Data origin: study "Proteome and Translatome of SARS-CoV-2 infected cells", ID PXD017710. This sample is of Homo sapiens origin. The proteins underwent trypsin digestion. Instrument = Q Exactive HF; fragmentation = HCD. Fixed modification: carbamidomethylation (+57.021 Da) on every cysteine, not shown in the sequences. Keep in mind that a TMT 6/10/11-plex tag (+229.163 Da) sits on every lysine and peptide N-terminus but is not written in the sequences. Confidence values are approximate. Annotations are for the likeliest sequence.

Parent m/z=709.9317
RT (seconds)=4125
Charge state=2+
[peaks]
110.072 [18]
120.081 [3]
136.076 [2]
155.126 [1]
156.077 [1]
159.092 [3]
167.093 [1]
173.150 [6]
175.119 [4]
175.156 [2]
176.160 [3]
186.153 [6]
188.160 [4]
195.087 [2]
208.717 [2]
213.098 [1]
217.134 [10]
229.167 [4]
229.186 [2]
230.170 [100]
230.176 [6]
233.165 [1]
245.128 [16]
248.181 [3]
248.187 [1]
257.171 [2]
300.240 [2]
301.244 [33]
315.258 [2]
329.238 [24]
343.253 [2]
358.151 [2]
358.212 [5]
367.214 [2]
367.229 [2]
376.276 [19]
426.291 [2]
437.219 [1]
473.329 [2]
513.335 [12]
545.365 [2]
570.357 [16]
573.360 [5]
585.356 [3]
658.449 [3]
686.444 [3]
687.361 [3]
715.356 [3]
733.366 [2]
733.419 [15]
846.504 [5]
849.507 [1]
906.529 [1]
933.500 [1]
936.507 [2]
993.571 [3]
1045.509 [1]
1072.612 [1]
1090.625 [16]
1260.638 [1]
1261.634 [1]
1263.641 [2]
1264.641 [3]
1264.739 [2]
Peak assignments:
y1 +K	376.276
y2 +H	513.335
y3 +G	570.357
y4 +Y	733.419
y4++	367.214
y5 +I	846.504
y6 +F	993.571
y7 +P	1090.625
b1 +V	329.238
b2 +P	426.291
b3 +F	573.360
b4 +I	686.444
b5 +Y	849.507
b6 +G	906.529
a1	301.244
a3	545.365
a4	658.449
GH-CO internal	167.093
GH internal	195.087
PF-CO internal	217.134
PF internal	245.128
YGH internal	358.151
PFI internal	358.212
PFIYGH internal	715.356
imm. H	110.072
imm. F	120.081
imm. Y	136.076
intact tag	230.170
Top candidate: VPFIYGHK
Reliability: 0.99
Alternatives: none close
Error: +0.1 ppm
Cleavages seen: 7 of 7
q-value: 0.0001
From protein: Very-long-chain enoyl-CoA reductase (TECR, Q9NZ01)
Residues: 109-116
Species: Homo sapiens
Measured neutral mass: 1417.849 Da